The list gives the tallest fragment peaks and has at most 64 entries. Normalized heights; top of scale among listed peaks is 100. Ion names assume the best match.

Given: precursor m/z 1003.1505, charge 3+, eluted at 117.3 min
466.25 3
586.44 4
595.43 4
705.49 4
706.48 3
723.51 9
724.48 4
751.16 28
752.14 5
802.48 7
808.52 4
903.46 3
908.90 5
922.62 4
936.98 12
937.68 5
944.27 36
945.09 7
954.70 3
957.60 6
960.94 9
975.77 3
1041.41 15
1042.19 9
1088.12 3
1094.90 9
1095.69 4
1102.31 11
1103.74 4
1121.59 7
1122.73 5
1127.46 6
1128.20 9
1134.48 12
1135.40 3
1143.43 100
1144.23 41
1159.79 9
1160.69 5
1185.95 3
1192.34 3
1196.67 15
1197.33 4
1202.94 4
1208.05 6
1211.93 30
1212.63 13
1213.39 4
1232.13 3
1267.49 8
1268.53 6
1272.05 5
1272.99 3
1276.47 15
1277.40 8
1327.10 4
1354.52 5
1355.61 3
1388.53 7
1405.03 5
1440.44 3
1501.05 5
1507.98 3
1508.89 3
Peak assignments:
466.25 → y4
595.43 → y5
751.16 → y12^2+
808.52 → y13^2+
944.27 → y16^2+
1094.90 → y18^2+
1143.43 → y19^2+
1211.93 → y20^2+
1276.47 → y21^2+
936.98 → y24^3+
1440.44 → y25^2+
960.94 → y25^3+
586.44 → b6
723.51 → b7
1121.59 → b10
1122.73 → b10 13C
Match: KATGVEHPWDAISDLMFTQREEFSGR (confidence 99%)
Modified residues: none; Molecular formula: C132H199N37O42S; Calculated monoisotopic mass: 3006.4294 Da; Precursor mass error: +0.1 ppm; Bonds covered: 11 of 25; Neutral mass: 3006.430 Da; Residues the ladder does not order: T3-V5, W9-D10, A11-S13, L15-E21, F23-R26

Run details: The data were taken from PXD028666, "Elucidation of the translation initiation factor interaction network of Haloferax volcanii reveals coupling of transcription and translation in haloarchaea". Origin (species): Haloferax volcanii. The sample: material: cytoplasmic extract, nickel affinity eluate; extract: His6-tag co-affinity isolation, tryptic digest. The digestion used trypsin. Spectra were recorded on LTQ Orbitrap Velos using CID fragmentation. Fragment masses are of low resolution, good to about 0.5 m/z.